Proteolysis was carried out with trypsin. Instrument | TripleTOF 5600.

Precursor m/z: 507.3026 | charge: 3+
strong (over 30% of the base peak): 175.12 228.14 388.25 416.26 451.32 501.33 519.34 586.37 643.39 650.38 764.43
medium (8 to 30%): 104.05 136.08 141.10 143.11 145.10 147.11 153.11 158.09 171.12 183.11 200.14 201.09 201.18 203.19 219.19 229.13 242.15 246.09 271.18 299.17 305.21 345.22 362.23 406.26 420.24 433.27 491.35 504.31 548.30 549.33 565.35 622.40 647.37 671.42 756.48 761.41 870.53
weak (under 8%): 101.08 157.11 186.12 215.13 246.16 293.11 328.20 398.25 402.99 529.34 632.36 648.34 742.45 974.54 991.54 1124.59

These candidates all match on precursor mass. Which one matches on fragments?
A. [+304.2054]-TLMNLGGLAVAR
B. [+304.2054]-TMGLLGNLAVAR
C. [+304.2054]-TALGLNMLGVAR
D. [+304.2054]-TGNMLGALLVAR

A, that is, [+304.2054]-TLMNLGGLAVAR.

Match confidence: 99%
Explained peaks:
  175.12 y1+
  246.16 y2+
  345.22 y3+
  416.26 y4+
  529.34 y5+
  586.37 y6+
  643.39 y7+
  756.48 y8+
  406.26 b1+
  519.34 b2+
  650.38 b3+
  764.43 b4+
  991.54 b7+
  158.09 y1-NH3+
  229.13 y2-NH3+
  328.20 y3-NH3+
  501.33 b2-H2O+
  974.54 b7-NH3+
  491.35 a2+
  622.40 a3+
  200.14 int NL-CO
  228.14 int NL
  242.15 int GLA
  246.09 int MN
  104.05 immonium M
  305.21 cleaved tag